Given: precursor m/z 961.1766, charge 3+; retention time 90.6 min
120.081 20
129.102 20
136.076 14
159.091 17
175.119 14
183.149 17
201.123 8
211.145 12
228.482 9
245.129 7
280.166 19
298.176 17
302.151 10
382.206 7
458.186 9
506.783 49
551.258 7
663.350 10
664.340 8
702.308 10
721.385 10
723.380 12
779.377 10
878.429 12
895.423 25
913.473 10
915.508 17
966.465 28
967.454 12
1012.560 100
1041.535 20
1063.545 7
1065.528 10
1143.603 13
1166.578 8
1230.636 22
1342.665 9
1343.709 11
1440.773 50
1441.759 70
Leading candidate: KYSPPSPGVQPFGVPLSMPPVMAAALSR, probability 0.90
Calculated monoisotopic mass: 2880.5030 Da
Precursor error: +1.7 ppm
Intensity explained: 72%
Bond coverage: 10 of 27
Source protein: Krueppel-like factor 3 (KLF3, P57682)
Residues whose order the peaks leave open: K1-V9, P11-G13, P20-S27
Fragment matches:
120.081 20 imm(F)
129.102 20 ?
136.076 14 imm(Y)
159.091 17 ?
175.119 14 y1
183.149 17 int. PL-28
201.123 8 int. LS
211.145 12 int. PL
228.482 9 ?
245.129 7 int. PF
280.166 19 int. PLS-18
298.176 17 int. PLS
302.151 10 int. PFG
382.206 7 int. PGVQ
458.186 9 ?
506.783 49 y10^2+
551.258 7 ?
663.350 10 y13-18^2+
664.340 8 ?
702.308 10 ?
721.385 10 b14^2+
723.380 12 ?
779.377 10 ?
878.429 12 ?
895.423 25 ?
913.473 10 b9
915.508 17 y9
966.465 28 ?
967.454 12 ?
1012.560 100 y10
1041.535 20 b10
1063.545 7 ?
1065.528 10 ?
1143.603 13 y11
1166.578 8 ?
1230.636 22 y12
1342.665 9 b13
1343.709 11 y13
1440.773 50 y14
1441.759 70 b14

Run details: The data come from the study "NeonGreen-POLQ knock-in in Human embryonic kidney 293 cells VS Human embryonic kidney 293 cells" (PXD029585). Species sampled: Homo sapiens. Nuclear extracts (5 mg) immunoprecipitated with mNeonGreen-Trap magnetic agarose beads, on-bead trypsin/LysC digestion, C18 StageTip desalting; label-free nanoLC-MS/MS on Orbitrap Exploris 480. Recorded for this sample: strain: HEK-293T; material: nuclear extract; extract: mNeonGreen-Trap immunoprecipitation. enzyme=trypsin. These are HCD spectra acquired on Orbitrap Exploris 480.